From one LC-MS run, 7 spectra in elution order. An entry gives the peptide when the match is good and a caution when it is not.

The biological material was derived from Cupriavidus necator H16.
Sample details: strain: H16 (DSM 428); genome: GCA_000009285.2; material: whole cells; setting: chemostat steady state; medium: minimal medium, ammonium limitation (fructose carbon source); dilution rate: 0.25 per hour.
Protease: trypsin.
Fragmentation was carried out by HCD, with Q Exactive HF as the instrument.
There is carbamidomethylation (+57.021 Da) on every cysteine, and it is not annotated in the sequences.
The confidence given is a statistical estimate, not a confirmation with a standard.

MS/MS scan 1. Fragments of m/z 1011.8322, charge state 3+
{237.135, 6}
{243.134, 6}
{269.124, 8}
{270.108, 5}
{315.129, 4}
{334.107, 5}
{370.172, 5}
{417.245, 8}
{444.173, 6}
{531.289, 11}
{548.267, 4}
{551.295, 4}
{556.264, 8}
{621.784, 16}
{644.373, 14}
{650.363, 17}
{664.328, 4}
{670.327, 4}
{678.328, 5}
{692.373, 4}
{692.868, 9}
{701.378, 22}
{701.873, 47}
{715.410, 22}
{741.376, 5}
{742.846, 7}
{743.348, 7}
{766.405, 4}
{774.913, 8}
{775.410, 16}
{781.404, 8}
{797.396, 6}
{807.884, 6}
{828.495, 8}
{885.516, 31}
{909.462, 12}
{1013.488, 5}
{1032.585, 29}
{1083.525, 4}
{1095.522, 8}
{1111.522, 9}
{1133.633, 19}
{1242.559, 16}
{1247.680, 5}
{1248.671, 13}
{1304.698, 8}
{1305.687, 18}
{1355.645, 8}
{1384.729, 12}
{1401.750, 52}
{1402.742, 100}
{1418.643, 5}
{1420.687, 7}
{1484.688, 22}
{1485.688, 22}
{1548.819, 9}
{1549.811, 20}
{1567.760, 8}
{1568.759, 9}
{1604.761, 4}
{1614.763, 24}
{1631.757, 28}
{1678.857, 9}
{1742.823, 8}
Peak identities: 237.135 (b2) | 243.134 (internal LE) | 270.108 (internal PGN[Deamidated]) | 315.129 (internal QGE) | 334.107 (internal GEM[Oxidation]) | 417.245 (y3) | 531.289 (y4) | 548.267 (b11²⁺) | 551.295 (b6) | 621.784 (b12²⁺) | 644.373 (y5) | 650.363 (b7) | 678.328 (b13²⁺) | 692.868 (y13-H2O²⁺) | 701.873 (y13²⁺) | 715.410 (y6) | 742.846 (b14²⁺) | 743.348 (b14²⁺ iso1) | 766.405 (y14-H2O²⁺) | 775.410 (y14²⁺) | 781.404 (b8) | 828.495 (y7) | 885.516 (y8) | 909.462 (b9) | 1032.585 (y9) | 1095.522 (b11) | 1133.633 (y10) | 1242.559 (b12) | 1305.687 (y12) | 1355.645 (b13) | 1384.729 (y13-H2O) | 1402.742 (y13) | 1420.687 (b14-CH4SO) | 1484.688 (b14) | 1485.688 (b14 iso1) | 1549.811 (y14) | 1567.760 (b15-CH4SO) | 1568.759 (b15-CH4SO iso1) | 1631.757 (b15) | 1678.857 (y15)
Peptide: VHGLSGVMQGEM[Oxidation]LEFPGN[Deamidated]TFGLALNLER (75%) / VHGLSGVMQGEM[Oxidation]LEFPGNTFGLALNLER as its M+1 isotope (5%)

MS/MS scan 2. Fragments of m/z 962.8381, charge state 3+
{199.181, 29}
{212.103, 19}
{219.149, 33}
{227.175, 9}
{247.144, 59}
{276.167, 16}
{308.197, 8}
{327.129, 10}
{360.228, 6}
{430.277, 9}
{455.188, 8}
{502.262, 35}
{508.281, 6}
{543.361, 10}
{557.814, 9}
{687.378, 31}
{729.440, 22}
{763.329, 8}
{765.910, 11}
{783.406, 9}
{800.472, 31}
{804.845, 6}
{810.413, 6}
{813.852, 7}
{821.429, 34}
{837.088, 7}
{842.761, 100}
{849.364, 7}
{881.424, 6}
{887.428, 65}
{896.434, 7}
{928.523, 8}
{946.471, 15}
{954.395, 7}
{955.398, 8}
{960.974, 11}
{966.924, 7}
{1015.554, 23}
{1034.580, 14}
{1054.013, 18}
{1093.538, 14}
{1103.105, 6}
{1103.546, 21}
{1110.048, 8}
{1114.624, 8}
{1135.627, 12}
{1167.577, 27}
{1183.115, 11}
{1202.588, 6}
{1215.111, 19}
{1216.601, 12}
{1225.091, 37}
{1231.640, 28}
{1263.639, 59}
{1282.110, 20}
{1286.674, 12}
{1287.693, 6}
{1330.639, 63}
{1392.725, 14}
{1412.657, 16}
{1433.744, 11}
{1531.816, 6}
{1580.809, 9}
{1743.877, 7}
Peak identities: 219.149 (a2) | 247.144 (b2) | 276.167 (y2) | 308.197 (internal LPP) | 360.228 (b3) | 502.262 (y4) | 508.281 (y9²⁺) | 557.814 (y10²⁺) | 687.378 (y6) | 800.472 (y7) | 842.761 (y23³⁺) | 928.523 (y8) | 1015.554 (y9) | 1110.048 (y20²⁺) | 1114.624 (y10) | 1183.115 (y22-CH4SO²⁺) | 1215.111 (y22²⁺) | 1231.640 (y23-CH4SO²⁺) | 1263.639 (y23²⁺) | 1286.674 (y12) | 1287.693 (b12-H2O) | 1433.744 (y13) | 1580.809 (y14) | 1743.877 (y15)
Peptide: VFLPPIGGM[Oxidation]TLYFFGDVSQLGKPETR as its M+1 isotope (99%)

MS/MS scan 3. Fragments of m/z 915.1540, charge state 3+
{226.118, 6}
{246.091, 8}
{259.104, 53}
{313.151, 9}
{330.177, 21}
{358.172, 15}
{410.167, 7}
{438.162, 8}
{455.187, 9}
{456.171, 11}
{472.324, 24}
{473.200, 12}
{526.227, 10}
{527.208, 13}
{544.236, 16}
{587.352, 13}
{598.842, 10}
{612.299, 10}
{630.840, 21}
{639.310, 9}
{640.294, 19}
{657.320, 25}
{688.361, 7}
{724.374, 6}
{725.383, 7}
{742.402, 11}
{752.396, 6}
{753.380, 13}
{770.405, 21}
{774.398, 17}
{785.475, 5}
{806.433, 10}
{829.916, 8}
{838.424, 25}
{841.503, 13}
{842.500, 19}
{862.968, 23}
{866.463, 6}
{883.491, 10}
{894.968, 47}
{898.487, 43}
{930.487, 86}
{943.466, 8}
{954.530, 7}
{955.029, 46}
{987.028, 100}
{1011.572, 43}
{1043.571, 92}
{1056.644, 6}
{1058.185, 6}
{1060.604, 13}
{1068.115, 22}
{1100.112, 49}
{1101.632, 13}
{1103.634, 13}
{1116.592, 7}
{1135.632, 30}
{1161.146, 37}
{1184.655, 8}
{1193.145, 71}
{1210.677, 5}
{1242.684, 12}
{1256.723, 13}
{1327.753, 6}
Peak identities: 259.104 (b3) | 330.177 (a4) | 358.172 (b4) | 455.187 (b5-H2O) | 456.171 (b5-NH3) | 472.324 (y4) | 473.200 (b5) | 526.227 (b6-H2O) | 527.208 (b6-NH3) | 544.236 (b6) | 587.352 (y5) | 598.842 (y11-CH4SO²⁺) | 630.840 (y11²⁺) | 639.310 (b7-H2O) | 640.294 (b7-NH3) | 657.320 (b7) | 688.361 (y12²⁺) | 742.402 (y14-CH4SO²⁺) | 752.396 (b8-H2O) | 753.380 (b8-NH3) | 770.405 (b8) | 774.398 (y14²⁺) | 829.916 (y15-NH3²⁺) | 838.424 (y15²⁺) | 862.968 (y16-CH4SO²⁺) | 866.463 (b9-NH3) | 883.491 (b9) | 894.968 (y16²⁺) | 898.487 (y17-CH4SO²⁺) | 930.487 (y17²⁺) | 954.530 (b10) | 955.029 (y18-CH4SO²⁺) | 987.028 (y18²⁺) | 1011.572 (y19-CH4SO²⁺) | 1043.571 (y19²⁺) | 1068.115 (y20-CH4SO²⁺) | 1100.112 (y20²⁺) | 1103.634 (y21-CH4SO²⁺) | 1135.632 (y21²⁺) | 1161.146 (y22-CH4SO²⁺) | 1193.145 (y22²⁺) | 1210.677 (y23-CH4SO²⁺) | 1242.684 (y23²⁺)
Peptide: SGNVDALLLALQTADM[Oxidation]AALRDDLLAR as its M+1 isotope (99%)

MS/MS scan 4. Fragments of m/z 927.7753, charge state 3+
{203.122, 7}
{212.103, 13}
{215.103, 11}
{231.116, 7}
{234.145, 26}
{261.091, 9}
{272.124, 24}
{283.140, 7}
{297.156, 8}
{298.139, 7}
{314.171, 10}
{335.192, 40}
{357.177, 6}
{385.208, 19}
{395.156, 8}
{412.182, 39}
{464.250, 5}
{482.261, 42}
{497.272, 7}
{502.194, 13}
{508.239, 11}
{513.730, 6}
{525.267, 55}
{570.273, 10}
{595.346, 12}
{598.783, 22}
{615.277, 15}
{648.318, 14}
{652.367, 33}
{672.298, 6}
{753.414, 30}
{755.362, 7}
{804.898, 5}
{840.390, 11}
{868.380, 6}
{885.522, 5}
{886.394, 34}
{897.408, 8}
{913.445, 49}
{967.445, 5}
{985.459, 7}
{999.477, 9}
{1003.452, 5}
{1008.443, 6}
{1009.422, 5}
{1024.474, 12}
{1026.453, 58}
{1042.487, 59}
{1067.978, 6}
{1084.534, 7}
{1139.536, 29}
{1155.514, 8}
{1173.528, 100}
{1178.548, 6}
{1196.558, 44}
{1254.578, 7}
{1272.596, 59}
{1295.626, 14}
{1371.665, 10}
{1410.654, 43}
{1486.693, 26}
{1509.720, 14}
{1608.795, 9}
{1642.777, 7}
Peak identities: 203.122 (internal VM-CO) | 212.103 (b2) | 215.103 (internal VD) | 231.116 (internal VM) | 234.145 (y2) | 261.091 (internal ME) | 272.124 (internal GVD) | 283.140 (b3) | 298.139 (internal PAE) | 314.171 (internal AEL) | 335.192 (y3) | 357.177 (internal GELG) | 385.208 (internal LGVD) | 395.156 (b4-NH3) | 412.182 (b4) | 464.250 (y4-H2O) | 482.261 (y4) | 497.272 (a5) | 502.194 (internal PW[Dioxidation]GE) | 508.239 (b5-NH3) | 525.267 (b5) | 595.346 (y5) | 615.277 (internal PW[Dioxidation]GEL) | 652.367 (y6) | 672.298 (internal PW[Dioxidation]GELG) | 753.414 (y7) | 840.390 (b7) | 897.408 (b8) | 913.445 (y8) | 1008.443 (b9-H2O) | 1009.422 (b9-NH3) | 1024.474 (y9-H2O) | 1026.453 (b9) | 1042.487 (y9) | 1139.536 (b10) | 1155.514 (y10-H2O) | 1173.528 (y10) | 1178.548 (b11-H2O) | 1196.558 (b11) | 1254.578 (y11-H2O) | 1272.596 (y11) | 1295.626 (b12) | 1371.665 (y12) | 1410.654 (b13) | 1486.693 (y13) | 1509.720 (b14) | 1608.795 (b15) | 1642.777 (y15)
Peptide: NPAELPW[Dioxidation]GELGVDVVMECTGLFTSK (65%) / PNAELPW[Dioxidation]GELGVDVVMECTGLFTSK (25%)

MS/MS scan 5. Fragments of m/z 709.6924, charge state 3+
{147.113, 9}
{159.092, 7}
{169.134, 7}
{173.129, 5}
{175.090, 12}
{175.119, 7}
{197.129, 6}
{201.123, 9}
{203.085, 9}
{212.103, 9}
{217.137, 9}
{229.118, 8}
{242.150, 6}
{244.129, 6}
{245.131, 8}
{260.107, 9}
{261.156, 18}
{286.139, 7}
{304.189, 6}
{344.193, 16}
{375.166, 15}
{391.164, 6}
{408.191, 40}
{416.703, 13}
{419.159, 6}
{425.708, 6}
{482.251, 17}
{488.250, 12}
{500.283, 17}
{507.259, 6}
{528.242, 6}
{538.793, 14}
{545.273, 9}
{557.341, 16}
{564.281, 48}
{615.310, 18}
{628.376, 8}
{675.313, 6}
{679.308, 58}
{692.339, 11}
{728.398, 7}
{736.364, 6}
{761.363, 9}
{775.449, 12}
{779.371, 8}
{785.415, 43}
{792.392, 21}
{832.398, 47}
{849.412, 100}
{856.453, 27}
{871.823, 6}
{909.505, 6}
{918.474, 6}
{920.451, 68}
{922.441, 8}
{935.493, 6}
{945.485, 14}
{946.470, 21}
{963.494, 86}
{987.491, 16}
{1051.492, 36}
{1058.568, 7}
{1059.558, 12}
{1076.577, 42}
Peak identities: 147.113 (y1) | 175.090 (internal MA-CO) | 201.123 (internal LD-CO) | 203.085 (internal MA) | 212.103 (b2) | 217.137 (internal LM-CO) | 229.118 (internal LD) | 242.150 (internal AGL) | 244.129 (y2-NH3) | 245.131 (internal LM) | 260.107 (internal MAG) | 261.156 (y2) | 286.139 (internal GLD) | 344.193 (y3-CH4SO) | 375.166 (b3) | 391.164 (y3-NH3) | 408.191 (y3) | 419.159 (internal DGVM[Oxidation]) | 488.250 (b4) | 500.283 (y5-CH4SO) | 507.259 (y4) | 528.242 (b5-NH3) | 545.273 (b5) | 564.281 (y5) | 615.310 (y6-CH4SO) | 675.313 (b6-NH3) | 679.308 (y6) | 692.339 (b6) | 728.398 (y7-CH4SO) | 761.363 (b7-H2O) | 779.371 (b7) | 785.415 (y8-CH4SO) | 792.392 (y7) | 832.398 (b8-H2O) | 849.412 (y8) | 856.453 (y9-CH4SO) | 920.451 (y9) | 935.493 (a9) | 945.485 (b9-H2O) | 946.470 (b9-NH3) | 963.494 (b9) | 987.491 (y10-CH4SO) | 1051.492 (y10) | 1058.568 (b10-H2O) | 1059.558 (b10-NH3) | 1076.577 (b10)
Peptide: NPYLGFSALLMAGLDGVM[Oxidation]NK (99%)

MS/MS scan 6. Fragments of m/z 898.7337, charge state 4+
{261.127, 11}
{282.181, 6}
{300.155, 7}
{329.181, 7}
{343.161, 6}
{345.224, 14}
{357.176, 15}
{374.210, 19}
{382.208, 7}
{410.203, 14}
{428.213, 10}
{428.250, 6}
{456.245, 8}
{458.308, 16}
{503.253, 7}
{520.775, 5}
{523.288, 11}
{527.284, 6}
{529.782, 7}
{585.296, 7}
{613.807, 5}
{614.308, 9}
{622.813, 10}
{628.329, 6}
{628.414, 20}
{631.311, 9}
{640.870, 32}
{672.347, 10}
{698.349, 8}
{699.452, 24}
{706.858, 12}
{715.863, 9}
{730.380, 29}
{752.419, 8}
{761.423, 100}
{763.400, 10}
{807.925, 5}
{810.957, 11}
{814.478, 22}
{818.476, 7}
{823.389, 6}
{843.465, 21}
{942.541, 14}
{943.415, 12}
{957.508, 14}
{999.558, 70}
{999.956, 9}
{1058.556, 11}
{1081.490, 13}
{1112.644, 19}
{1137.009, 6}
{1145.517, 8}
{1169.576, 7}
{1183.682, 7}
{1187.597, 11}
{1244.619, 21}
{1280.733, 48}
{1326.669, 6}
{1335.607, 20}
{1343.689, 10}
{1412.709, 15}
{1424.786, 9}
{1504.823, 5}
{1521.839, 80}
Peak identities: 261.127 (b2) | 282.181 (internal PAL) | 300.155 (internal ALD) | 329.181 (internal LNT) | 345.224 (y3) | 357.176 (internal EQV) | 374.210 (b3) | 410.203 (internal PGSPA) | 428.250 (internal VLNT) | 458.308 (y4) | 503.253 (b4) | 523.288 (internal PGSPAL) | 628.414 (y6) | 631.311 (b5) | 640.870 (y13²⁺) | 699.452 (y7) | 730.380 (b6) | 752.419 (y16-H2O²⁺) | 761.423 (y16²⁺) | 810.957 (y17²⁺) | 814.478 (y8) | 843.465 (b7) | 942.541 (y9) | 957.508 (b8) | 999.558 (y10) | 1058.556 (b9) | 1112.644 (y11) | 1169.576 (b10-H2O) | 1183.682 (y12) | 1187.597 (b10) | 1244.619 (b11) | 1280.733 (y13) | 1326.669 (b12-NH3) | 1343.689 (b12) | 1412.709 (b13-H2O) | 1424.786 (y15) | 1504.823 (y16-NH3) | 1521.839 (y16)
Peptide: M[Oxidation]LIEQVLNTEGVSLAGALDVPGSPALGQDAGLLLGR as its M+1 isotope (99%)

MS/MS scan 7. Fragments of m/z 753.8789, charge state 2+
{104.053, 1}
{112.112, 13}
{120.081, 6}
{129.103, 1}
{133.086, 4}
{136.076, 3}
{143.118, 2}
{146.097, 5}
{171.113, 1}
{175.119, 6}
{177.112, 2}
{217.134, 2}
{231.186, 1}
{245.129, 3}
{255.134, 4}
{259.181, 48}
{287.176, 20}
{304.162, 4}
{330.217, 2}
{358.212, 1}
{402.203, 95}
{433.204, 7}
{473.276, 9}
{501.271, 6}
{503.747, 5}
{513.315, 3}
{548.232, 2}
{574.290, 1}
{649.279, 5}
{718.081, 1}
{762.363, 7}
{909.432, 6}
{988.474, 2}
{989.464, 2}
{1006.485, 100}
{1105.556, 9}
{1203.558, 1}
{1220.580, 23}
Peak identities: 120.081 (F immonium) | 146.097 (a1) | 175.119 (y1) | 217.134 (internal PF-CO) | 245.129 (internal PF) | 259.181 (a2) | 287.176 (b2) | 304.162 (y2) | 358.212 (internal PFL) | 402.203 (b3) | 433.204 (y3) | 473.276 (a4) | 501.271 (b4) | 503.747 (y8²⁺) | 548.232 (y4) | 574.290 (internal PFLTD) | 649.279 (y5) | 762.363 (y6) | 909.432 (y7) | 988.474 (y8-H2O) | 989.464 (y8-NH3) | 1006.485 (y8) | 1105.556 (y9) | 1203.558 (y10-NH3) | 1220.580 (y10)
Peptide: [Delta:H(2)C(2)]-FLDVPFLTDEER (60%) / [Delta:H(2)C(2)]-FLDVPFITDEER (25%)